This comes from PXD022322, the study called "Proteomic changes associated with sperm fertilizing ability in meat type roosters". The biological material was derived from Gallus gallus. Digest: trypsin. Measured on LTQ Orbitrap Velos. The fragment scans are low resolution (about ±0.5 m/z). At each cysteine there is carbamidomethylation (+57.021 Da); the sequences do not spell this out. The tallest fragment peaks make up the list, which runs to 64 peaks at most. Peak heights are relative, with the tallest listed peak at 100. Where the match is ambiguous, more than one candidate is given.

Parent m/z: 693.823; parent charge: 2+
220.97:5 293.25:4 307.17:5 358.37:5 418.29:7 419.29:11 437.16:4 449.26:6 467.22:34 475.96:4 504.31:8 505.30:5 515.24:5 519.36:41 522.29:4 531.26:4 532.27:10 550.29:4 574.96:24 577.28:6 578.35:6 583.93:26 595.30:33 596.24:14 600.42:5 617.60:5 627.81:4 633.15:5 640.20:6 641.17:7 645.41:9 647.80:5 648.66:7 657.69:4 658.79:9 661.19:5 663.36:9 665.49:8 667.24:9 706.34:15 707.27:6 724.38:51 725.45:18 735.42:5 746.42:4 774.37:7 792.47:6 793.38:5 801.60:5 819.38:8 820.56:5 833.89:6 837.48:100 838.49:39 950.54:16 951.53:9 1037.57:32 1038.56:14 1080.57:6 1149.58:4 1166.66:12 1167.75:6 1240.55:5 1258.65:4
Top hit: GYESLLEKCCK
Probability correct: 0.99
Chemical formula: C58H95N15O20S2 | Calculated monoisotopic mass: 1385.6319 Da | Cleavages seen: 10 of 10 | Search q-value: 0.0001 | Protein: Albumin (ALB, P19121) | Precursor neutral mass: 1385.631 Da
Peak labels: [(307.17, "y2"), (419.29, "b4-H2O or y6++"), (437.16, "b4"), (449.26, "y3-H2O"), (467.22, "y3"), (475.96, "y7++"), (519.36, "y8++"), (522.29, "a5"), (532.27, "b5-H2O"), (550.29, "b5"), (574.96, "y9-H2O++"), (577.28, "y4-H2O"), (583.93, "y9++"), (595.30, "y4"), (596.24, "y4 13C"), (645.41, "b6-H2O"), (663.36, "b6"), (665.49, "y10++"), (706.34, "y5-H2O"), (724.38, "y5"), (725.45, "y5 13C"), (774.37, "b7-H2O"), (792.47, "b7"), (819.38, "y6-H2O"), (820.56, "y6-H2O 13C"), (837.48, "y6"), (838.49, "y6 13C"), (950.54, "y7"), (951.53, "y7 13C"), (1037.57, "y8"), (1038.56, "y8 13C"), (1080.57, "b9"), (1149.58, "y9-NH3"), (1166.66, "y9"), (1167.75, "y9 13C"), (1240.55, "b10")]